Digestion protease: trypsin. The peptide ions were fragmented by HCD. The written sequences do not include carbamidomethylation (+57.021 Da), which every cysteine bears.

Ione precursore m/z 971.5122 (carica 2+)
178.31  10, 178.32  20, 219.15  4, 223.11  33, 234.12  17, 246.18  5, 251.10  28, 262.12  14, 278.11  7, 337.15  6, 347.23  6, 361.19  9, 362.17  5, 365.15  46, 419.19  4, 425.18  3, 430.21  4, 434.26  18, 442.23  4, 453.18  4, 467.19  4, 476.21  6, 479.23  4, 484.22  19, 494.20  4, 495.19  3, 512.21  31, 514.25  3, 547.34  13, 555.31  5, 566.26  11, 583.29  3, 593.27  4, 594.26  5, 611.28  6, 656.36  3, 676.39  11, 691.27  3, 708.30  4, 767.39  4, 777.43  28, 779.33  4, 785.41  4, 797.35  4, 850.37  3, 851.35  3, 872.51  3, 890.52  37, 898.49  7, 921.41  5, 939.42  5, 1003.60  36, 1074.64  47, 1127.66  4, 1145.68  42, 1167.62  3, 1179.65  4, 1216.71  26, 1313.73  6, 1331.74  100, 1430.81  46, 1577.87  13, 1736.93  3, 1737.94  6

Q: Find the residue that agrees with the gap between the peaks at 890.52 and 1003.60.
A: The interval measures 113.08 and matches leucine or isoleucine (L/I), residue mass 113.08.

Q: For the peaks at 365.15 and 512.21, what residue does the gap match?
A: The gap equals 147.06 and corresponds to phenylalanine (F), which has a residue mass of 147.07.

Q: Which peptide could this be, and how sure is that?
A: SYNFVDAAALLTELSTVK
P(correct): 0.99

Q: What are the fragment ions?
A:
| m/z | ion |
|---|---|
| 246.18 | y2 |
| 347.23 | y3 |
| 434.26 | y4 |
| 547.34 | y5 |
| 676.39 | y6 |
| 777.43 | y7 |
| 890.52 | y8 |
| 1003.60 | y9 |
| 1074.64 | y10 |
| 1145.68 | y11 |
| 1216.71 | y12 |
| 1331.74 | y13 |
| 1430.81 | y14 |
| 1577.87 | y15 |
| 251.10 | b2 |
| 365.15 | b3 |
| 512.21 | b4 |
| 611.28 | b5 |
| 797.35 | b7 |
| 939.42 | b9 |
| 872.51 | y8-H2O |
| 1127.66 | y11-H2O |
| 1313.73 | y13-H2O |
| 494.20 | b4-H2O |
| 495.19 | b4-NH3 |
| 593.27 | b5-H2O |
| 594.26 | b5-NH3 |
| 708.30 | b6-H2O |
| 779.33 | b7-H2O |
| 850.37 | b8-H2O |
| 851.35 | b8-NH3 |
| 921.41 | b9-H2O |
| 223.11 | a2 |
| 337.15 | a3 |
| 484.22 | a4 |
| 583.29 | a5 |
| 234.12 | internal NF-CO |
| 262.12 | internal NF |
| 278.11 | internal YN |
| 361.19 | internal NFV |
| 362.17 | internal FVD |
| 425.18 | internal YNF |
| 476.21 | internal NFVD |

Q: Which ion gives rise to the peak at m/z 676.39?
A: At m/z 676.39 the ion is y6, which denotes the last 6 residues (ELSTVK), charge 1+.

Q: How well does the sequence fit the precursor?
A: Calculation gives m/z 971.5120, hence an error of +0.2 ppm.